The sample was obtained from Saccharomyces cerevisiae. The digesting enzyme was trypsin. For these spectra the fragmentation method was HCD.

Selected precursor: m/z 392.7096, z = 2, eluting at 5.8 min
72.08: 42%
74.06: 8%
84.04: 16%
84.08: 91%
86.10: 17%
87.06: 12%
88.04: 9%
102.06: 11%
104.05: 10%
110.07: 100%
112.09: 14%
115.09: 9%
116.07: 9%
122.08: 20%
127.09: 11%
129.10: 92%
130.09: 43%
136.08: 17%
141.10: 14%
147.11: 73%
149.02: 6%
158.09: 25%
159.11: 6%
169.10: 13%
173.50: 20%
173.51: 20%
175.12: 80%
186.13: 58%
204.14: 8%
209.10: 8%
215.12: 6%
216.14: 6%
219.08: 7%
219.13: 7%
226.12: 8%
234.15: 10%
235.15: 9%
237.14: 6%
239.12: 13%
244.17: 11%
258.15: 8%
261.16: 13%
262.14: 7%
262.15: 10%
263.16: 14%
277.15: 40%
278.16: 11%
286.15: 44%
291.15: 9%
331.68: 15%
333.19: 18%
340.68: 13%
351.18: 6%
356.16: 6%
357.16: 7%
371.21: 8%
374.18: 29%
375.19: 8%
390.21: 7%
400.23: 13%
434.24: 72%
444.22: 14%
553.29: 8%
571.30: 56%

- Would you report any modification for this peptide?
  No, none to report.

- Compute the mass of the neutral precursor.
  Taking the proton mass 1.00728 off the m/z and then multiplying by 2 gives 783.405 Da.

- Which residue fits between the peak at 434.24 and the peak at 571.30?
  With a residue mass of 137.06, histidine (H) matches the gap of 137.06.

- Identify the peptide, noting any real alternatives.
  NVHTTGR
Match probability: 85%
Could also be: none of these, probability 15%

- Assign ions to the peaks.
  {"y1": 175.12, "y3": 333.19, "y4": 434.24, "y5": 571.30, "y5^2": 286.15, "b3": 351.18, "y1-NH3": 158.09, "y2-NH3": 215.12, "y5-H2O": 553.29, "y5-H2O^2": 277.15, "a1": 87.06, "a2": 186.13, "VH internal": 237.14, "HT internal": 239.12, "immonium V": 72.08, "immonium T": 74.06, "immonium H": 110.07, "immonium R-NH3": 112.09}

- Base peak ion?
  The peak at m/z 110.07 is assigned to immonium H, which represents the immonium ion of histidine.

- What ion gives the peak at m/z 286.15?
  The signal at m/z 286.15 corresponds to y5^2, namely the last 5 residues (HTTGR), charge 2+.